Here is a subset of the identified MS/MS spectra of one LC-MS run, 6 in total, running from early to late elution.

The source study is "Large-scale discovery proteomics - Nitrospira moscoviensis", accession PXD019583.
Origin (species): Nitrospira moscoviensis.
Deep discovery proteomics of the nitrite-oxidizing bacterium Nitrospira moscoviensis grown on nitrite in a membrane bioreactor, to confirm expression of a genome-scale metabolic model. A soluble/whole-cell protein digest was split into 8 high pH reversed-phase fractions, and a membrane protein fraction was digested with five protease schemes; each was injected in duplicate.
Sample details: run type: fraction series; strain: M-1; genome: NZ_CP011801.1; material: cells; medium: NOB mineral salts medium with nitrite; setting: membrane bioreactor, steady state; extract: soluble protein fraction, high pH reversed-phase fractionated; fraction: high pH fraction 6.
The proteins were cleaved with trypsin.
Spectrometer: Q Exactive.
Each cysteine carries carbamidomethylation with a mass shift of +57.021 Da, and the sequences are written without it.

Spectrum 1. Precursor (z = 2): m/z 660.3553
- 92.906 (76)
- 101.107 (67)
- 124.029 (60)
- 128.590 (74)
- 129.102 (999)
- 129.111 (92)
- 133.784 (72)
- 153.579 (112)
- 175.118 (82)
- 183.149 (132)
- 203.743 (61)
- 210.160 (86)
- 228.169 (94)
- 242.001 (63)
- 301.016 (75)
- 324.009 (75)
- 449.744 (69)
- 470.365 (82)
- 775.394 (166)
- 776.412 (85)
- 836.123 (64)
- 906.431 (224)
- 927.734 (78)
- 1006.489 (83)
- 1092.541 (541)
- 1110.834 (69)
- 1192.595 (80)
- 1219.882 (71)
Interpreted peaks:
| m/z | ion |
|---|---|
| 101.107 | a1+ |
| 175.118 | y1+ |
| 210.160 | b2-H2O+ |
| 228.169 | b2+ |
| 775.394 | y7+ |
| 906.431 | y8+ |
| 1092.541 | y10+ |
Assignment: KVSVMSQANSLR 90%

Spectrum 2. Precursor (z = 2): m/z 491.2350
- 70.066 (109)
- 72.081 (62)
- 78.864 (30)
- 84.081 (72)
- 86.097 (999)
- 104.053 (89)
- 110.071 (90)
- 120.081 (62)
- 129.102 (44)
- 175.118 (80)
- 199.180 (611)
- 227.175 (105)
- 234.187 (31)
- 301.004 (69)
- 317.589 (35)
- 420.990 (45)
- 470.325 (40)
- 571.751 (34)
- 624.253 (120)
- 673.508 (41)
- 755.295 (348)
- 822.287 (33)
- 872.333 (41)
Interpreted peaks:
| m/z | ion |
|---|---|
| 86.097 | Imm-L/I |
| 104.053 | Imm-M |
| 175.118 | y1+ |
| 199.180 | a2+ |
| 227.175 | b2+ |
| 624.253 | y5+ |
| 755.295 | y6+ |
Assignment: LIMGCTMR 90%

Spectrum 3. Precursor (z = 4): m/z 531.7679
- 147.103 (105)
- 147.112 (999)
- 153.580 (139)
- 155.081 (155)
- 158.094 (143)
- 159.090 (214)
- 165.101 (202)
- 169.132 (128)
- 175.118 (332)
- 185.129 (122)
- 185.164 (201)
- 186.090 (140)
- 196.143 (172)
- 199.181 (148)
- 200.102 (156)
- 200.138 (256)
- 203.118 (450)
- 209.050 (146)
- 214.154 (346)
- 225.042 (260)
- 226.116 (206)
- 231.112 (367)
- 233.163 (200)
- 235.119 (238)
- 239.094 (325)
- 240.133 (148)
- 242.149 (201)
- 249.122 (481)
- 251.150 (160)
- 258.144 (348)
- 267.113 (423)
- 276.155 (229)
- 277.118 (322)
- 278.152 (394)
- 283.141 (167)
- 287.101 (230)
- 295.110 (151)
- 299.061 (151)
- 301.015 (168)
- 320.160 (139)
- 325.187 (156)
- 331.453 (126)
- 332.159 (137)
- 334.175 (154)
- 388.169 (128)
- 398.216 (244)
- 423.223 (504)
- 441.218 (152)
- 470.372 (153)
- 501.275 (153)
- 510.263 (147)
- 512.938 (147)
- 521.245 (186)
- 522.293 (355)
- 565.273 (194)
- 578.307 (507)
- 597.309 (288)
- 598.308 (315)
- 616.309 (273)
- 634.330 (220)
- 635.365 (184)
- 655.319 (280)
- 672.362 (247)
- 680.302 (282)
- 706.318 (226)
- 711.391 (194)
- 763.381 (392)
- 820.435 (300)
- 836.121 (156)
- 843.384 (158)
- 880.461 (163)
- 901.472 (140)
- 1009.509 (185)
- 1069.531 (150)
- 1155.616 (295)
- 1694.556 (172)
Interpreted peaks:
| m/z | ion |
|---|---|
| 147.112 | y1+ |
| 231.112 | b2-CH4SO+ |
| 258.144 | y2-H2O+ |
| 267.113 | a2+ |
| 276.155 | y2+ |
| 295.110 | b2+ |
| 423.223 | y3+ |
| 501.275 | y8++ |
| 521.245 | int PGTHQ |
| 522.293 | y4+ |
| 578.307 | y10++ |
| 634.330 | int PGTHQI |
| 635.365 | y5+ |
| 706.318 | b6-CH4SO+ |
| 1155.616 | y10+ |
Assignment: M(ox)FEFQAAKPGTHQIVFEK 90%

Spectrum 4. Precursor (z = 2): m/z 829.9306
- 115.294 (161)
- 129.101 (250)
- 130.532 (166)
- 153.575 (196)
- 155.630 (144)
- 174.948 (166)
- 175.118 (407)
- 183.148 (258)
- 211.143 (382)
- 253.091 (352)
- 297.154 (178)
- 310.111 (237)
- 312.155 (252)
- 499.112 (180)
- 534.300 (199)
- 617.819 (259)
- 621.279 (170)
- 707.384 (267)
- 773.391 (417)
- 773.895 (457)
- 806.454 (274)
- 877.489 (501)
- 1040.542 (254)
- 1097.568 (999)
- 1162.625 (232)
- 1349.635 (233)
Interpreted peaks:
| m/z | ion |
|---|---|
| 175.118 | y1+ |
| 183.148 | a2+ |
| 211.143 | b2+ |
| 253.091 | int DH |
| 310.111 | int DHG |
| 312.155 | int PVD |
| 617.819 | y11++ |
| 707.384 | y6+ |
| 773.391 | y14++ |
| 773.895 | y14++ 13C |
| 806.454 | y7+ |
| 877.489 | y8+ |
| 1040.542 | y9+ |
| 1097.568 | y10+ |
| 1349.635 | y12+ |
Assignment: IPVDHGYAVYAAINR 99%

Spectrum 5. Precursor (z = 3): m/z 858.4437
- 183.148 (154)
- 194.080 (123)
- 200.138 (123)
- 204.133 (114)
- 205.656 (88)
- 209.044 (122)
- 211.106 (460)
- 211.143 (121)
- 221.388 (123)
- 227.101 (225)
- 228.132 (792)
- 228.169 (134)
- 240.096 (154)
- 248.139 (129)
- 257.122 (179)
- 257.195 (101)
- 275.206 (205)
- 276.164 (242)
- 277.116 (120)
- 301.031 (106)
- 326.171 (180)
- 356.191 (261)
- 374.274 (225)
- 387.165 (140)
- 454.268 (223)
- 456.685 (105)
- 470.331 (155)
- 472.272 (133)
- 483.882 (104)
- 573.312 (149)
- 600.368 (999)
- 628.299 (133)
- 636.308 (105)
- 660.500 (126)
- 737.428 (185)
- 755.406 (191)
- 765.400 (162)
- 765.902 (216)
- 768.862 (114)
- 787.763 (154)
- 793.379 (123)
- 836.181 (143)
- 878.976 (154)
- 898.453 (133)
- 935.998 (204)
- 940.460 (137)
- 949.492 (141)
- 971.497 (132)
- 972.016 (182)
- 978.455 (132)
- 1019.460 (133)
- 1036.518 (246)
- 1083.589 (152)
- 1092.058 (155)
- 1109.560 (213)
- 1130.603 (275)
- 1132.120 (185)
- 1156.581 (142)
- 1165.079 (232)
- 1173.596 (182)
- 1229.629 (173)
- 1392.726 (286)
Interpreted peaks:
| m/z | ion |
|---|---|
| 200.138 | a2+ |
| 211.106 | b2-NH3+ |
| 227.101 | int PE |
| 228.132 | b2+ |
| 228.169 | int VK |
| 257.122 | int QQ |
| 257.195 | y2-H2O+ |
| 275.206 | y2+ |
| 277.116 | int FE |
| 326.171 | int PEV |
| 356.191 | b3+ |
| 374.274 | y3+ |
| 600.368 | y5+ |
| 737.428 | y6+ |
| 765.400 | y12++ |
| 765.902 | y12++ 13C |
| 935.998 | y15++ |
| 1109.560 | y18++ |
| 1130.603 | y9+ |
| 1165.079 | y19-NH3++ |
| 1173.596 | y19++ |
| 1392.726 | y11+ |
Assignment: VQQFEADLLHYVQQHHPEVKK 99%

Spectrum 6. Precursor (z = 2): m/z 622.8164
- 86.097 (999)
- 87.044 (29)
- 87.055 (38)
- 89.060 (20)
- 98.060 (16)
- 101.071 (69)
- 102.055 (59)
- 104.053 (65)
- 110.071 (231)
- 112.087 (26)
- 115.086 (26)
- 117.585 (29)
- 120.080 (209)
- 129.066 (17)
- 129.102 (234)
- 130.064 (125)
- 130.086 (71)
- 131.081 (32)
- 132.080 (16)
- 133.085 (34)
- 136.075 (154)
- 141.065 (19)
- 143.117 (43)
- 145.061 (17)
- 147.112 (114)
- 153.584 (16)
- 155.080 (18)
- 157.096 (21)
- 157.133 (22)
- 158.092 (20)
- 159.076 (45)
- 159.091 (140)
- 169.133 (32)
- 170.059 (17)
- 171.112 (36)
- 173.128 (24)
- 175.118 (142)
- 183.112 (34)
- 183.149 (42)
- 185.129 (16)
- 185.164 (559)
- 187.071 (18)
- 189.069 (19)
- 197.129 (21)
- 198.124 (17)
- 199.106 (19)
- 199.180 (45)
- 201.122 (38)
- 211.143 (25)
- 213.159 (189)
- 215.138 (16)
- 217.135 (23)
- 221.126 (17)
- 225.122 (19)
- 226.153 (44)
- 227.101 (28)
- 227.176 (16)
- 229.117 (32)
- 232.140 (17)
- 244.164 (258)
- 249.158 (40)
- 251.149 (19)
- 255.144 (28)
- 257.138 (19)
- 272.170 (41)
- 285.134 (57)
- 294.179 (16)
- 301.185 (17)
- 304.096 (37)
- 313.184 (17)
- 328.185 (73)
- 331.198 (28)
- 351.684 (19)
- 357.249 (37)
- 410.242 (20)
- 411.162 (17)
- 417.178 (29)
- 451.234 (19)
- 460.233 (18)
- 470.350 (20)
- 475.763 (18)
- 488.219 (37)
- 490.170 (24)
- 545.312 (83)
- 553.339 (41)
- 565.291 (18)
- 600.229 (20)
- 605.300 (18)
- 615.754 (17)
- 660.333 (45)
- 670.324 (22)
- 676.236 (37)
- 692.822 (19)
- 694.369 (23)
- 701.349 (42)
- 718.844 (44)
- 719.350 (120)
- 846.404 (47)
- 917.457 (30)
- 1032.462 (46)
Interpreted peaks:
| m/z | ion |
|---|---|
| 86.097 | Imm-L/I |
| 104.053 | Imm-M |
| 129.102 | y1-H2O+ |
| 130.086 | y1-NH3+ |
| 147.112 | y1+ |
| 159.076 | int DA-CO |
| 159.091 | Imm-W |
| 183.149 | int LP-CO |
| 185.164 | a2+ |
| 187.071 | int DA |
| 189.069 | int GM |
| 201.122 | int LD-CO |
| 211.143 | int LP |
| 213.159 | b2+ |
| 226.153 | y2-H2O+ |
| 229.117 | int LD |
| 244.164 | y2+ |
| 304.096 | int DGM |
| 328.185 | b3+ |
| 357.249 | y3+ |
| 417.178 | int DGML |
| 490.170 | int WDGM |
| 545.312 | y5+ |
| 660.333 | y6+ |
| 846.404 | y7+ |
| 917.457 | y8+ |
| 1032.462 | y9+ |
Assignment: VLDAWDGMLPK 99%